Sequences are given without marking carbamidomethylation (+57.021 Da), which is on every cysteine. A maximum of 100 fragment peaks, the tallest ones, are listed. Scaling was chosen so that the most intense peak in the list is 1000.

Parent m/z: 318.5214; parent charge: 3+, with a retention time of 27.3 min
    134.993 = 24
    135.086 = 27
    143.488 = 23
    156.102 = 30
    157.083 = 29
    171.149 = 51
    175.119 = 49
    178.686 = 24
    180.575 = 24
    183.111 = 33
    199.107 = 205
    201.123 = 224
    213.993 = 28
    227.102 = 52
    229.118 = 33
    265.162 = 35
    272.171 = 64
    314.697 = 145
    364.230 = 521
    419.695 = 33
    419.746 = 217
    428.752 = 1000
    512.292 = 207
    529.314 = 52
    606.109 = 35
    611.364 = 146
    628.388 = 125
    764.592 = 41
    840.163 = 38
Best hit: PEVVTRPR
Estimated confidence: 99%
Chemical formula: C41H72N14O12 | Calculated mass: 952.5454 Da | Precursor mass error: -3.2 ppm | Explained intensity: 88% | Cleavages seen: 6 of 7 | Protein: Rho GTPase-activating protein SYDE1 (SYDE1, Q6ZW31) | Location: 631-638 | Organism: Homo sapiens | Precursor neutral mass: 952.542 Da | Order taken from the database: T5-R6
Fragment annotation:
  175.119 y_1
  183.111 int. VT-H2O
  199.107 a_2
  201.123 int. VT
  227.102 b_2
  229.118 int. EV
  265.162 y_4++
  272.171 y_2
  314.697 y_5++
  364.230 y_6++
  419.746 y_7-H2O++
  428.752 y_7++
  512.292 y_4-NH3
  529.314 y_4
  611.364 y_5-NH3
  628.388 y_5

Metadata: organism=Homo sapiens. Fragmentation method: HCD.